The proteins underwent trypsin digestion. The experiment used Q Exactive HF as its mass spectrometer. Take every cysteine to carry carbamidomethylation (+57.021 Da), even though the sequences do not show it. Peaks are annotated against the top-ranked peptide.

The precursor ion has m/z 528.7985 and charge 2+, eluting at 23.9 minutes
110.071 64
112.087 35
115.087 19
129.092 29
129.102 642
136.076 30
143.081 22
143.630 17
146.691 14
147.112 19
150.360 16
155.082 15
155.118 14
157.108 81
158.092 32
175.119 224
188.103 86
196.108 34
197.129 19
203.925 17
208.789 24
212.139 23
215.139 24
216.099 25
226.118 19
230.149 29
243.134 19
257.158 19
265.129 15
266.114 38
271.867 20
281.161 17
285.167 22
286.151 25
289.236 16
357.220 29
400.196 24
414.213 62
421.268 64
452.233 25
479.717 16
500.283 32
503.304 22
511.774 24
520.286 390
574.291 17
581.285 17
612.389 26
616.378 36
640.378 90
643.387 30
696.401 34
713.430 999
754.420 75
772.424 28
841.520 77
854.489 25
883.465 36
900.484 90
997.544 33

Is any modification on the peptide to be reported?
Modifications to report: none.

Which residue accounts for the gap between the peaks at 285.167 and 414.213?
The spacing of 129.046 matches glutamate (E), whose residue mass is 129.043.

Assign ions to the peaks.
- 520.286: p-NH3++
- 175.119: y1
- 640.378: b5
- 900.484: y7
- 157.108: y1-H2O
- 754.420: b6
- 414.213: b3
- 883.465: y7-NH3
- 112.087: imm(R-NH3)
- 158.092: y1-NH3
- 643.387: y5
- 772.424: y6
- 286.151: y2-NH3
- 400.196: y3-NH3
- 285.167: b2

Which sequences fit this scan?
RQELLNQR
Confidence: 99%
Other possibilities: n/a

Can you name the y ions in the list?
y1, y5, y6 and y7.

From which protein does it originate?
Intersectin-1 (ITSN1, Q15811), residues 454 to 461.

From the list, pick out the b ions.
b2, b3, b5 and b6.

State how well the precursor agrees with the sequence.
m/z (calc) = 528.7991; error = -1.1 ppm.